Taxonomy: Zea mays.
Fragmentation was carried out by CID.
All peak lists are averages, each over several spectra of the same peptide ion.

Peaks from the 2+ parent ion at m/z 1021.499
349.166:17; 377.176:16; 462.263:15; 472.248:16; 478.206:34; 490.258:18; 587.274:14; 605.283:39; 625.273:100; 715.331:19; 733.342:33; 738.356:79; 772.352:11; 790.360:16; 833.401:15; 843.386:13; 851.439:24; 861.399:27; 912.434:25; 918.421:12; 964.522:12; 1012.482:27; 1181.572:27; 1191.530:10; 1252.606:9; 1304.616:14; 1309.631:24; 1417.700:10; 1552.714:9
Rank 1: FAGTLDQGAGC[Carbamidomethyl]LIIFEDSK
Match confidence: 99%
Chemical formula: C90H140N22O30S | Order taken from the database: F1-A2, G3-T4, D17-K19
Annotation: 625.273 is y5; 738.356 is y6; 605.283 is b6; 478.206 is y4; 733.342 is b7; 1181.572 is y10; 861.399 is b9; 1012.482 is parent-H2O²⁺; 912.434 is y17²⁺; 851.439 is y7; 1309.631 is y12; 715.331 is b7-H2O; 490.258 is b5; 349.166 is y3; 377.176 is b4; 472.248 is b5-H2O; 790.360 is b8; 462.263 is a5; 833.401 is y15²⁺; 1304.616 is b13; 587.274 is b6-H2O; 843.386 is b9-H2O; 918.421 is b10; 964.522 is y8; 772.352 is b8-H2O; 1191.530 is b12; 1417.700 is b14; 1252.606 is y11; 1552.714 is y14